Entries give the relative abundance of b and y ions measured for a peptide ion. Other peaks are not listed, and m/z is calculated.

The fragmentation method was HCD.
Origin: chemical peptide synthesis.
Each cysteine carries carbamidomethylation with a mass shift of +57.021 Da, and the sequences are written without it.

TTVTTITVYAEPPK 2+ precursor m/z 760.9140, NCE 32
147.113 ... 3 [y1]
203.103 ... 16 [b2]
244.166 ... 11 [y2]
302.171 ... 5 [b3]
341.218 ... 100 [y3]
403.219 ... 5 [b4]
470.261 ... 5 [y4]
541.298 ... 5 [y5]
704.361 ... 16 [y6]
803.430 ... 11 [y7]
904.477 ... 38 [y8]
1017.562 ... 18 [y9]
1118.609 ... 16 [y10]
1219.657 ... 25 [y11]
1318.725 ... 8 [y12]

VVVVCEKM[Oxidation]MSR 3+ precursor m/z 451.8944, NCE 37
175.119 ... 41 [y1]
199.144 ... 100 [b2]
262.151 ... 12 [y2]
298.213 ... 6 [b3]
334.665 ... 4 [y5++]
393.191 ... 26 [y3]
399.186 ... 2 [y6++]
479.201 ... 56 [y7++]
528.735 ... 25 [y8++]
540.227 ... 21 [y4]
546.766 ... 12 [b9++]
578.270 ... 10 [y9++]
668.322 ... 25 [y5]
797.364 ... 25 [y6]
957.395 ... 39 [y7]
1056.464 ... 10 [y8]

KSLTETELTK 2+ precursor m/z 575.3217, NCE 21
147.113 ... 7 [y1]
216.134 ... 5 [b2]
248.160 ... 6 [y2]
329.218 ... 4 [b3]
361.245 ... 12 [y3]
559.309 ... 5 [b5]
789.399 ... 7 [b7]
821.425 ... 14 [y7]
902.483 ... 5 [b8]
934.509 ... 20 [y8]
1003.531 ... 22 [b9]
1021.541 ... 100 [y9]

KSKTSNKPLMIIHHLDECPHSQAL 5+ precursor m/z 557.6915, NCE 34
132.102 ... 100 [y1]
203.139 ... 17 [y2]
216.134 ... 15 [b2]
344.229 ... 7 [b3]
387.727 ... 25 [b7++]
436.253 ... 6 [b8++]
445.277 ... 3 [b4]
492.795 ... 7 [b9++]
539.308 ... 8 [b14+++]
558.316 ... 30 [b10++]
577.003 ... 3 [b15+++]
615.345 ... 11 [b16+++]
646.352 ... 29 [b6]
658.359 ... 7 [b17+++]
671.400 ... 5 [b12++]
711.703 ... 8 [b18+++]
739.929 ... 22 [b13++]
774.447 ... 23 [b7]

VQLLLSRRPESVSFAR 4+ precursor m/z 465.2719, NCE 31
175.119 ... 4 [y1]
228.134 ... 5 [b2]
240.632 ... 1 [y4++]
246.156 ... 1 [y2]
341.218 ... 1 [b3]
355.229 ... 1 [b9+++]
393.224 ... 1 [y3]
431.234 ... 1 [y11+++]
446.730 ... 1 [y8++]
468.928 ... 1 [y12+++]
480.257 ... 3 [y4]
506.623 ... 8 [y13+++]
524.780 ... 1 [y9++]
538.310 ... 2 [b14+++]
544.318 ... 93 [y14+++]
561.990 ... 1 [b15+++]
579.325 ... 1 [y5]
587.004 ... 100 [y15+++]
602.831 ... 1 [y10++]
640.378 ... 1 [b11++]
646.347 ... 1 [y11++]
666.357 ... 2 [y6]
689.912 ... 1 [b12++]
702.889 ... 1 [y12++]
733.428 ... 1 [b13++]
759.431 ... 1 [y13++]
892.452 ... 2 [y8]

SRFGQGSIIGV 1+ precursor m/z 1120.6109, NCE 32
244.140 ... 100 [b2]
288.192 ... 22 [y3]
391.209 ... 59 [b3]
448.230 ... 81 [b4]
576.289 ... 55 [b5]
633.310 ... 38 [b6]
833.426 ... 31 [b8]

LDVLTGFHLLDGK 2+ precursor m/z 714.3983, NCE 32
147.113 ... 9 [y1]
204.134 ... 49 [y2]
229.118 ... 63 [b2]
319.161 ... 24 [y3]
328.187 ... 100 [b3]
415.232 ... 1 [y7++]
432.245 ... 19 [y4]
441.271 ... 8 [b4]
443.743 ... 3 [y8++]
494.267 ... 20 [y9++]
542.318 ... 8 [b5]
545.329 ... 17 [y5]
550.809 ... 26 [y10++]
600.343 ... 28 [y11++]
657.856 ... 14 [y12++]
682.388 ... 25 [y6]
746.408 ... 3 [b7]
829.457 ... 13 [y7]
883.467 ... 9 [b8]
886.478 ... 58 [y8]
987.526 ... 93 [y9]
996.551 ... 13 [b9]
1100.610 ... 41 [y10]
1109.635 ... 5 [b10]
1199.678 ... 9 [y11]
1224.662 ... 12 [b11]
1281.684 ... 2 [b12]
1314.705 ... 6 [y12]

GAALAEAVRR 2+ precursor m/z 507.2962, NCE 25
129.066 ... 4 [b2]
175.119 ... 100 [y1]
200.103 ... 60 [b3]
313.187 ... 35 [b4]
331.220 ... 11 [y2]
384.224 ... 26 [b5]
407.748 ... 25 [y7++]
443.267 ... 35 [y8++]
501.326 ... 41 [y4]
513.267 ... 21 [b6]
630.368 ... 25 [y5]
701.405 ... 36 [y6]
839.473 ... 97 [b9]